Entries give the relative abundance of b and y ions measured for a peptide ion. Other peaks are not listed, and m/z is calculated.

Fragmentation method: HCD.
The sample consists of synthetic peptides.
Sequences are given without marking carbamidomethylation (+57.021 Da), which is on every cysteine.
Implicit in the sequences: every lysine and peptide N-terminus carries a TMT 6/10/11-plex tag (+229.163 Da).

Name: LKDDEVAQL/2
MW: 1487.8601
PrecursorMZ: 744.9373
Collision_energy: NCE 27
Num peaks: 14
260.1605 90 y2
331.1976 40 y3
343.2543 30 b1
465.7867 330 b4(2+)
530.3080 130 b5(2+)
559.3086 10 y5
579.8422 310 b6(2+)
615.3607 450 b7(2+)
679.3900 999 b8(2+)
815.5391 30 b3
930.5660 20 b4
1059.6086 10 b5
1158.6770 40 b6
1229.7142 60 b7

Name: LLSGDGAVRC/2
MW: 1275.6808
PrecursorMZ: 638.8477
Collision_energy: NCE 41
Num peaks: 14
179.0485 90 y1
335.1496 50 y2
343.2543 410 b1
456.3383 210 b2
543.3704 100 b3
549.8271 70 b9(2+)
562.2766 999 y5
600.3918 60 b4
715.4188 380 b5
772.4402 440 b6
821.3571 180 y8
843.4774 480 b7
934.4411 290 y9
942.5458 130 b8

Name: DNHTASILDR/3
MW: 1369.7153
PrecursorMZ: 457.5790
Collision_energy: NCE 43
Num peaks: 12
175.1190 769 y1
290.1459 250 y2
298.6531 200 b3(2+)
345.1971 659 b1
349.1770 60 b4(2+)
403.2299 160 y3
459.2401 999 b2
516.3140 110 y4
596.2990 100 b3
603.3461 260 y5
674.3832 220 y6
775.4308 70 y7

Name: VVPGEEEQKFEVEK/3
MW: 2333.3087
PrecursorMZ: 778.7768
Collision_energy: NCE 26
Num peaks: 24
329.2386 304 b1
376.2757 109 y1
428.3070 565 b2
505.3183 65 y2
604.3867 87 y3
619.3815 43 y6(2+)
683.4108 152 y7(2+)
711.4238 43 b5
727.9164 109 b9(2+)
733.4293 65 y4
747.9321 87 y8(2+)
801.4506 87 b10(2+)
812.4534 109 y9(2+)
840.4664 43 b6
865.9719 152 b11(2+)
876.9746 22 y10(2+)
880.4977 87 y5
905.4854 43 y11(2+)
915.5061 65 b12(2+)
954.0118 999 y12(2+)
969.5090 65 b7
980.0274 109 b13(2+)
1003.5460 326 y13(2+)
1097.5676 22 b8

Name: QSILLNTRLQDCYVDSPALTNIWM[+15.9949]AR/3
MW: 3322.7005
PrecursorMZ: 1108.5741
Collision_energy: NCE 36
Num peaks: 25
175.1190 147 y1
246.1561 59 y2
358.2288 264 b1
445.2608 147 b2
558.3448 206 b3
578.3560 88 b8(2+)
671.4290 235 b4
698.9273 59 b10(2+)
756.4408 881 b11(2+)
784.5130 147 b5
836.4561 118 b12(2+)
898.5559 88 b6
907.4454 29 y7
917.9878 147 b13(2+)
967.5220 147 b14(2+)
999.6036 59 b7
1025.0354 999 b15(2+)
1068.5515 235 b16(2+)
1152.5964 147 b18(2+)
1188.6194 59 y10
1209.1384 88 b19(2+)
1259.6622 29 b20(2+)
1275.6514 147 y11
1316.6837 88 b21(2+)
1511.8743 29 b11

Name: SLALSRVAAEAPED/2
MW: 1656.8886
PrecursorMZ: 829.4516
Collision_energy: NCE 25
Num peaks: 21
317.2022 140 b1
360.1401 999 y3
430.2863 140 b2
431.1772 320 y4
501.3234 130 b3
514.3267 70 b8(2+)
549.8453 80 b9(2+)
614.3666 739 b10(2+)
631.2570 70 y6
649.8851 769 b11(2+)
698.4115 120 b12(2+)
701.4395 40 b5
762.9328 869 b13(2+)
857.5406 50 b6
956.6090 50 b7
1027.6461 90 b8
1044.4956 90 y10
1098.6832 80 b9
1227.7258 200 b10
1298.7629 420 b11
1341.7009 80 y13

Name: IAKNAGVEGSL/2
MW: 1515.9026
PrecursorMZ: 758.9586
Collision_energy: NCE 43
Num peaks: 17
132.1019 130 y1
219.1339 140 y2
276.1554 10 y3
343.2543 509 b1
414.2914 310 b2
478.8183 390 b5(2+)
507.3290 999 b6(2+)
556.8632 250 b7(2+)
621.3845 170 b8(2+)
649.8953 100 b9(2+)
693.4113 20 b10(2+)
885.5922 60 b4
956.6293 60 b5
1013.6508 70 b6
1103.6259 20 y9
1112.7192 10 b7
1174.6630 30 y10

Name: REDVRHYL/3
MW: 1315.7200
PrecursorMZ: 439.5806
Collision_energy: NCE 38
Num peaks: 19
132.1019 80 y1
193.6393 120 b1(2+)
258.1606 90 b2(2+)
295.1652 180 y2
315.6741 999 b3(2+)
344.2005 110 y5(2+)
365.2083 30 b4(2+)
386.2713 40 b1
432.2242 110 y3
443.2588 350 b5(2+)
511.7883 80 b6(2+)
588.3253 70 y4
593.3199 20 b7(2+)
630.3409 140 b3
687.3937 190 y5
729.4092 40 b4
802.4206 20 y6
885.5104 10 b5
931.4632 20 y7

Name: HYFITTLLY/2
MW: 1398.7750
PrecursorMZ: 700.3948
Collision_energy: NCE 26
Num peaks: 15
182.0812 185 y1
295.1652 518 y2
367.2291 37 b1
395.7261 592 b4(2+)
446.2499 259 b5(2+)
496.7738 999 b6(2+)
553.3158 407 b7(2+)
609.8578 148 b8(2+)
610.3447 74 y5
677.3608 370 b3
790.4449 518 b4
891.4926 259 b5
992.5403 592 b6
1105.6244 777 b7
1218.7084 148 b8

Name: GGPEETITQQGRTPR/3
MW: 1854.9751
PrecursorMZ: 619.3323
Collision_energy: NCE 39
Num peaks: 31
175.1190 579 y1
265.1639 40 y4(2+)
272.1717 589 y2
287.1917 220 b1
293.6746 90 y5(2+)
344.2131 490 b2
357.7039 80 y6(2+)
373.2194 280 y3
421.7332 100 y7(2+)
441.2659 40 b3
472.2570 190 y8(2+)
528.7991 110 y9(2+)
570.3085 999 b4
579.3229 579 y10(2+)
586.3420 90 y5
643.8442 310 y11(2+)
699.3511 989 b5
708.3655 20 y12(2+)
714.4006 60 y6
742.3887 190 b12(2+)
756.8919 190 y13(2+)
785.4026 160 y14(2+)
792.9126 110 b13(2+)
800.3987 919 b6
841.4390 300 b14(2+)
913.4828 200 b7
943.5068 90 y8
1014.5305 80 b8
1056.5908 20 y9
1142.5891 30 b9
1270.6477 20 b10

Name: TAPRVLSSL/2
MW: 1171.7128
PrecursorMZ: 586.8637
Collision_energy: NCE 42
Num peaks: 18
132.1019 260 y1
219.1339 450 y2
306.1660 90 y3
328.2081 699 b4(2+)
331.2179 410 b1
377.7423 90 b5(2+)
402.2550 999 b2
419.2500 10 y4
434.2843 100 b6(2+)
477.8003 130 b7(2+)
499.3078 50 b3
518.3184 30 y5
521.3163 250 b8(2+)
655.4089 10 b4
674.4196 20 y6
771.4723 170 y7
842.5094 150 y8
954.5934 10 b7

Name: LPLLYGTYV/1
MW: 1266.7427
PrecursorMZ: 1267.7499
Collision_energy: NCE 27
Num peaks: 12
281.1496 20 y2
343.2543 799 b1
440.3070 50 b2
553.3911 460 b3
602.2820 80 y5
666.4752 999 b4
715.3661 40 y6
829.5385 829 b5
886.5599 310 b6
925.5029 729 y8
987.6076 490 b7
1150.6710 370 b8